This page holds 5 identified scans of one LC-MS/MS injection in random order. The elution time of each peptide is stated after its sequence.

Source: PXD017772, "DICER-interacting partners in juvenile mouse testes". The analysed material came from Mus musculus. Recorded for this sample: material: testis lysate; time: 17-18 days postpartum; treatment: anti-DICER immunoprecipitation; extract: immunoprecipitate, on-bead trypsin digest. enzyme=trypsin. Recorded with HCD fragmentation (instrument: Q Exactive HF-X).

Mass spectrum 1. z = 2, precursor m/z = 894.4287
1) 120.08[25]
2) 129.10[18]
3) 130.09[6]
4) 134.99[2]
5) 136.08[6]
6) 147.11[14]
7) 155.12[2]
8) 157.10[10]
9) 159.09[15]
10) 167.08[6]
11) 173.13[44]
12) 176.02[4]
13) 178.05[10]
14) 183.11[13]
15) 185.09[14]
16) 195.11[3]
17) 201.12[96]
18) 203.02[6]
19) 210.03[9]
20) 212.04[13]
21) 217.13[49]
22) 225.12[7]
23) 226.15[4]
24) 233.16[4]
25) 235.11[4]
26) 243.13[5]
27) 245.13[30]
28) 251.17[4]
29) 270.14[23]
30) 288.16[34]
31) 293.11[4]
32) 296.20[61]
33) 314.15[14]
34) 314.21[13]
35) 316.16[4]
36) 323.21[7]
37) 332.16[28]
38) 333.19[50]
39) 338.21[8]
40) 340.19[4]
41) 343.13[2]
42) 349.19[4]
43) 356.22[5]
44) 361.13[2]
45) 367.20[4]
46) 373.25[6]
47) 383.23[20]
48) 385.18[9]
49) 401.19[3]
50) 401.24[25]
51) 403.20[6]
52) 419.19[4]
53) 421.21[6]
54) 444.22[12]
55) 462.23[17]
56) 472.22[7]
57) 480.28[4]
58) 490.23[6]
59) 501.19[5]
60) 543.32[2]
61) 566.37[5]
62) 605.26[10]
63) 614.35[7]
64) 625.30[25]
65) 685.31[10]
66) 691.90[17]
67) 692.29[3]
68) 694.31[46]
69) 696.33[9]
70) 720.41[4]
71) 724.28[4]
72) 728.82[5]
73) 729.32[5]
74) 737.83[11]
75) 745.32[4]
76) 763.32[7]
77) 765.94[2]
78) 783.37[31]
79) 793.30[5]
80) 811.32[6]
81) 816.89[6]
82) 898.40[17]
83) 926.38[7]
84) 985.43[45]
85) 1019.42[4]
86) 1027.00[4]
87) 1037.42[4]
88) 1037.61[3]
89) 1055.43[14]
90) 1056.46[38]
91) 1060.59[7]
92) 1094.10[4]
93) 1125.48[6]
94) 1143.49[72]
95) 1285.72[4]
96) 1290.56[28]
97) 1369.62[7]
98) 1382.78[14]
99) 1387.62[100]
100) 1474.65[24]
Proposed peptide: ISLSPFSASDSAYEWK - secure
Fragment assignments: 120.08 [immonium F], 129.10 [y1-H2O], 130.09 [y1-NH3], 136.08 [immonium Y], 147.11 [y1], 157.10 [internal SP-CO], 159.09 [immonium W], 167.08 [internal SP-H2O], 173.13 [a2], 183.11 [b2-H2O], 185.09 [internal SP], 201.12 [b2], 217.13 [internal PF-CO], 235.11 [internal FS], 245.13 [internal PF], 270.14 [internal SLS-H2O], 288.16 [internal SLS], 293.11 [internal YE], 296.20 [b3-H2O], 314.15 [internal SPF-H2O], 314.21 [b3], 316.16 [y2-NH3], 332.16 [internal SPF], 333.19 [y2], 361.13 [internal SASD], 373.25 [a4], 383.23 [b4-H2O], 401.24 [b4], 403.20 [internal PFSA], 419.19 [internal SPFS], 444.22 [y3-H2O], 462.23 [y3], 480.28 [b5-H2O], 490.23 [internal PFSAS], 605.26 [internal PFSASD], 625.30 [y4], 685.31 [y12-H2O++], 694.31 [y12++], 696.33 [y5], 728.82 [y13-H2O++], 729.32 [y13-H2O++ M+1], 737.83 [y13++], 783.37 [y6], 898.40 [y7], 985.43 [y8], 1056.46 [y9], 1125.48 [y10-H2O], 1143.49 [y10], 1290.56 [y11], 1369.62 [y12-H2O], 1387.62 [y12], 1474.65 [y13]
RT: 25.6 min

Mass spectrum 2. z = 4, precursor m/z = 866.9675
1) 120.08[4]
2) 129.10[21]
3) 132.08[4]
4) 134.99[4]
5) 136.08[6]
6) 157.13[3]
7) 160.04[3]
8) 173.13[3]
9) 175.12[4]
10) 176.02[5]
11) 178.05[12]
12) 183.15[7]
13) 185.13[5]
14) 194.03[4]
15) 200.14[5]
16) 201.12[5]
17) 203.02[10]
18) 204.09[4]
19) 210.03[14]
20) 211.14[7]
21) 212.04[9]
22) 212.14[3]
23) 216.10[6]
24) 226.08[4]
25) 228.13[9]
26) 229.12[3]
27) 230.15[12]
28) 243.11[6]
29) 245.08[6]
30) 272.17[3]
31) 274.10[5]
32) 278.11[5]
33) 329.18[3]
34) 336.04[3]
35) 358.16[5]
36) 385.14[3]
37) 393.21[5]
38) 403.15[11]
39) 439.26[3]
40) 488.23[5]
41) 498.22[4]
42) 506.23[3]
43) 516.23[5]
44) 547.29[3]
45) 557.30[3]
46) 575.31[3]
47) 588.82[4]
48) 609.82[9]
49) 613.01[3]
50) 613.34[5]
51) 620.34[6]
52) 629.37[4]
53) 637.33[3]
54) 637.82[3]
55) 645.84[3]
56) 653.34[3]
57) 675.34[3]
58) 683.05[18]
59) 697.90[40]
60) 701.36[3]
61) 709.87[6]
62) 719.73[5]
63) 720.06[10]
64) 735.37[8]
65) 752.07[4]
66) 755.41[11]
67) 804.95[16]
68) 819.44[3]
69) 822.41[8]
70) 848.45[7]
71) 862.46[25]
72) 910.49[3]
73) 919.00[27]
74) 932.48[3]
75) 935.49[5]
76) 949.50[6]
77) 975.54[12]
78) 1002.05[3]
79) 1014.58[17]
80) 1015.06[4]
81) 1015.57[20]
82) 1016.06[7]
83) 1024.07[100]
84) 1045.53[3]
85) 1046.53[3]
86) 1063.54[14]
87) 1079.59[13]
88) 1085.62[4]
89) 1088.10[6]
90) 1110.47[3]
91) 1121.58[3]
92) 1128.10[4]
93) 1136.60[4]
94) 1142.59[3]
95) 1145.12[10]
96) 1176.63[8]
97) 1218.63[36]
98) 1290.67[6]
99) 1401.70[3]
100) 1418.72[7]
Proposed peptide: TKYNLDLTNLNQPLLDVDHTSSRLNLLTPR - secure
Fragment assignments: 136.08 [immonium Y], 175.12 [y1], 183.15 [internal PL-CO], 200.14 [internal NL-CO], 201.12 [internal LD-CO], 211.14 [internal PL], 212.14 [b2-H2O], 216.10 [internal TN], 228.13 [internal NL], 229.12 [internal LD], 230.15 [b2], 243.11 [internal NQ], 272.17 [y2], 278.11 [internal YN], 329.18 [internal LTN], 393.21 [b3], 439.26 [internal PLLD], 506.23 [internal YNLD], 575.31 [y15+++], 588.82 [b10++], 613.01 [y16+++], 613.34 [y16+++ M+1], 620.34 [b5], 629.37 [y11++], 637.33 [b11-NH3++], 645.84 [b11++], 683.05 [y18+++], 697.90 [y12++], 701.36 [b12-NH3++], 709.87 [b12++], 735.37 [b6], 755.41 [y13++], 804.95 [y14++], 848.45 [b7], 862.46 [y15++], 910.49 [y16-NH3++], 919.00 [y16++], 949.50 [b8], 975.54 [y17++], 1015.06 [y18-H2O++], 1024.07 [y18++], 1045.53 [b9-H2O], 1046.53 [b9-H2O M+1], 1063.54 [b9], 1079.59 [y19-NH3++], 1088.10 [y19++], 1136.60 [y20-NH3++], 1145.12 [y20++], 1176.63 [b10], 1290.67 [b11], 1401.70 [b12-NH3], 1418.72 [b12]
RT: 26.6 min

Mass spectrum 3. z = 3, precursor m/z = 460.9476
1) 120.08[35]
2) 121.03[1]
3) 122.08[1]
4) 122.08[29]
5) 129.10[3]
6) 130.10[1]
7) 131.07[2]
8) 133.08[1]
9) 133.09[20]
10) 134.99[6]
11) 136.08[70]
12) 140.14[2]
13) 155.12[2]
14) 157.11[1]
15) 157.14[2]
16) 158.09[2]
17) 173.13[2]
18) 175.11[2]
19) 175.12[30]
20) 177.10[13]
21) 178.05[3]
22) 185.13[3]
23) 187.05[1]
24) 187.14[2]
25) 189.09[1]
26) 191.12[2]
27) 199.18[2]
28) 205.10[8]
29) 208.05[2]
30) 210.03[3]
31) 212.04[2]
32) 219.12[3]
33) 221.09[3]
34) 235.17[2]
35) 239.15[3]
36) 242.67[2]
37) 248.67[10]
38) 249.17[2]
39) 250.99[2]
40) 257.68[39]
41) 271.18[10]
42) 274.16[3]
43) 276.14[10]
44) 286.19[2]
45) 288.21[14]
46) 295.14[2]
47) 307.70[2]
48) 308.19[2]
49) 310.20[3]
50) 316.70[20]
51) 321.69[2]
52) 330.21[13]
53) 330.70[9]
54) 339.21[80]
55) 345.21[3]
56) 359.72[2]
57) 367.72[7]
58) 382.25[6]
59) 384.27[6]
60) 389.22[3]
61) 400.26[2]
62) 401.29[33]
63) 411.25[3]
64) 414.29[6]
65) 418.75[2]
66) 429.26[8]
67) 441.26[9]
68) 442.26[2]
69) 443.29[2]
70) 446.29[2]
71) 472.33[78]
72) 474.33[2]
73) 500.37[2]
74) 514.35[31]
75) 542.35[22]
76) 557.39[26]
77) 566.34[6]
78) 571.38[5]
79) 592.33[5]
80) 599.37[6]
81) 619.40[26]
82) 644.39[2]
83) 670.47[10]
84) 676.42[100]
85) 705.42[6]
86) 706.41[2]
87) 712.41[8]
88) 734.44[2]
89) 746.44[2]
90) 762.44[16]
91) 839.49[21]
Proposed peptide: RKGSLYGFALLR - probable
Fragment assignments: 120.08 [immonium F], 136.08 [immonium Y], 157.11 [y1-H2O], 157.14 [internal AL-CO], 158.09 [y1-NH3], 175.12 [y1], 177.10 [internal GF-CO], 185.13 [internal AL], 191.12 [internal FA-CO], 205.10 [internal GF], 219.12 [internal FA], 221.09 [internal YG], 271.18 [y2-NH3], 276.14 [internal GFA], 288.21 [y2], 310.20 [y5++], 384.27 [y3-NH3], 389.22 [internal GFAL], 401.29 [y3], 411.25 [b4-H2O], 429.26 [b4], 472.33 [y4], 514.35 [a5], 542.35 [b5], 619.40 [y5], 676.42 [y6], 705.42 [b6], 734.44 [a7], 762.44 [b7], 839.49 [y7]
RT: 21.2 min

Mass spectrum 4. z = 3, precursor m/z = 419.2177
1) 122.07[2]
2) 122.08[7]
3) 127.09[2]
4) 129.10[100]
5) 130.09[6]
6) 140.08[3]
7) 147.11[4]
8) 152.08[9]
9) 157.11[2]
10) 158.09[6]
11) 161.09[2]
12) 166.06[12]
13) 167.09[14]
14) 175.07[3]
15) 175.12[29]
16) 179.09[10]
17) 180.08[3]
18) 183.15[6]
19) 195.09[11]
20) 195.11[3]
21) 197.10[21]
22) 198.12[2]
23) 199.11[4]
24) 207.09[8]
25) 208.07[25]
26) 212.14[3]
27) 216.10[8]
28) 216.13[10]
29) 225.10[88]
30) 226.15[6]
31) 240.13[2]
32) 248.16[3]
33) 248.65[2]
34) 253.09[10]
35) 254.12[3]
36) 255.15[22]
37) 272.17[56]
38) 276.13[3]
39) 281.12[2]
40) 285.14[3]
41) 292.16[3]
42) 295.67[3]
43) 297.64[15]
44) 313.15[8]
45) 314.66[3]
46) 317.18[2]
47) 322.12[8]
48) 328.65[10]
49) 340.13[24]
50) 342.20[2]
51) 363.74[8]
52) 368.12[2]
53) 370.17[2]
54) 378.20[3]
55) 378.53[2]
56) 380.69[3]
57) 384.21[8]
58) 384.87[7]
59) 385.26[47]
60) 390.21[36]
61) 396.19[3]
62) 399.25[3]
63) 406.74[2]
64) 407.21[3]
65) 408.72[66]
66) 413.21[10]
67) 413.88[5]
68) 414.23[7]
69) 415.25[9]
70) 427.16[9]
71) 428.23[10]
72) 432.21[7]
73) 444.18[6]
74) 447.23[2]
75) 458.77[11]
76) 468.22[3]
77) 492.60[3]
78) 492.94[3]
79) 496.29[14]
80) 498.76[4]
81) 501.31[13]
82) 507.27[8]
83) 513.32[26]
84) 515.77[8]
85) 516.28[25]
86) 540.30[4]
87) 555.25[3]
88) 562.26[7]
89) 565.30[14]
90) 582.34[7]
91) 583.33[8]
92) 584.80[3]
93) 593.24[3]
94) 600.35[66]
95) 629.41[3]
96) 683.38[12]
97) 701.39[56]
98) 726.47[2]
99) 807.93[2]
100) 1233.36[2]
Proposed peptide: SHDSKTSQLPR - secure
Fragment assignments: 157.11 [y1-H2O], 158.09 [y1-NH3], 175.12 [y1], 197.10 [a2], 198.12 [internal SK-H2O], 207.09 [b2-H2O], 216.10 [internal SQ], 216.13 [internal SK], 225.10 [b2], 253.09 [internal HD], 255.15 [y2-NH3], 272.17 [y2], 292.16 [y5-NH3++], 317.18 [internal SKT], 322.12 [b3-H2O], 328.65 [b6++], 340.13 [b3], 342.20 [y6-H2O++], 385.26 [y3], 390.21 [y10+++], 406.74 [y7-NH3++], 413.21 [p-H2O+++], 415.25 [y7++], 427.16 [b4], 432.21 [internal DSKT], 458.77 [y8++], 468.22 [internal HDSK], 496.29 [y4-NH3], 507.27 [y9-H2O++], 513.32 [y4], 516.28 [y9++], 555.25 [b5], 582.34 [y5-H2O], 584.80 [y10++], 600.35 [y5], 683.38 [y6-H2O], 701.39 [y6]
RT: 6.6 min

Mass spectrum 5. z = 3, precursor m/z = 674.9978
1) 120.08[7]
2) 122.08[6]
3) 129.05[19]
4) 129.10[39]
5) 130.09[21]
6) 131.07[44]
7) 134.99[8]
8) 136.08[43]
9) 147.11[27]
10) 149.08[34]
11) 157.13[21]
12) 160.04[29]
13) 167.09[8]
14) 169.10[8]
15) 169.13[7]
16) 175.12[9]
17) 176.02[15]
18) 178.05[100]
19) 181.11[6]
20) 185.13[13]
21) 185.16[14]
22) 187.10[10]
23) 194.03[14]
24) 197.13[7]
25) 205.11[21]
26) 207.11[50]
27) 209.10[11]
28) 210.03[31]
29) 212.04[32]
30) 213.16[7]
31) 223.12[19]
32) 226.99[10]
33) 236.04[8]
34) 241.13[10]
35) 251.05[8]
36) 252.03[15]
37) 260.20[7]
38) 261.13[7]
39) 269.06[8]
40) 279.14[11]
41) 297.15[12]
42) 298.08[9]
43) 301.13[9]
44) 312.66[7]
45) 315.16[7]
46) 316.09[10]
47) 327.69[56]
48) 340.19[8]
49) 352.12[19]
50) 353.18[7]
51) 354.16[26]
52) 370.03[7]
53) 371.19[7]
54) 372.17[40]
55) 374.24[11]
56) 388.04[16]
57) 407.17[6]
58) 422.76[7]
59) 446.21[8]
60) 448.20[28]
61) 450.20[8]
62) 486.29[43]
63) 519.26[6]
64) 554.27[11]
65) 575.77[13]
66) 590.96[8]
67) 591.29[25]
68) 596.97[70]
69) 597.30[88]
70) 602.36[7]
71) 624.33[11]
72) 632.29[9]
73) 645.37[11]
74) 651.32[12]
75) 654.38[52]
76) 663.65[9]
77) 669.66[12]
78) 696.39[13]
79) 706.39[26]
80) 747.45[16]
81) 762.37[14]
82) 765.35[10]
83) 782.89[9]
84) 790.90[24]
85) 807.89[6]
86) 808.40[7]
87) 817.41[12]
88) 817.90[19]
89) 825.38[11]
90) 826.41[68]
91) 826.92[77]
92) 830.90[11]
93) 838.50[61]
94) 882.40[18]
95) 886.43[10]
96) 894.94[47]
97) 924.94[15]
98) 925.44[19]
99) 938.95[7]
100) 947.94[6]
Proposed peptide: AYHAYREVC(cam)IDRDNLK - secure
Fragment assignments: 129.10 [y1-H2O], 130.09 [y1-NH3], 136.08 [immonium Y], 147.11 [y1], 207.11 [a2], 260.20 [y2], 354.16 [b3-H2O], 372.17 [b3], 374.24 [y3], 446.21 [b7++], 596.97 [y14+++], 597.30 [y14+++ M+1], 632.29 [b10++], 645.37 [y5], 651.32 [y15+++], 762.37 [b6], 790.90 [y12++], 817.41 [y13-H2O++], 817.90 [y13-NH3++], 825.38 [b13++], 826.41 [y13++], 826.92 [y13++ M+1], 882.40 [b14++], 886.43 [y14-NH3++], 894.94 [y14++], 938.95 [b15++]
RT: 13.0 min